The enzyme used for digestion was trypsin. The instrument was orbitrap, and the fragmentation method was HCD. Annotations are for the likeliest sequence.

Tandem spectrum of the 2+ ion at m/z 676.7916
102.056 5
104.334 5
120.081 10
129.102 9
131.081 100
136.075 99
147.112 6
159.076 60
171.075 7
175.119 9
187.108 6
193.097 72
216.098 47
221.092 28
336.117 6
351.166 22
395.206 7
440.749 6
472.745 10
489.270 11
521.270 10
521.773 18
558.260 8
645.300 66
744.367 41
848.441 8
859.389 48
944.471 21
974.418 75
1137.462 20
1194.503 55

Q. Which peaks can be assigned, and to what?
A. 131.081: a2 | 136.075: immonium Y | 974.418: y8 | 193.097: internal-GY-CO | 645.300: y5 | 159.076: b2 | 1194.503: y10 | 859.389: y7 | 216.098: b3 | 744.367: y6 | 221.092: internal-GY | 175.119: y1 | 395.206: y3 | 187.108: internal-VS | 336.117: internal-GYD

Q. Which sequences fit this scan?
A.
- SAGYDDVSYGYR, 99%

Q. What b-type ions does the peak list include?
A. b2 and b3.

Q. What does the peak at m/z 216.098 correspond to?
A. m/z 216.098 is labelled b3, which refers to the first 3 residues (SAG), charge 1+.

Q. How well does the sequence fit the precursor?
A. Error +0.4 ppm vs. calculated m/z 676.7913.

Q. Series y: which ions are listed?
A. y1, y3, y5, y6, y7, y8 and y10.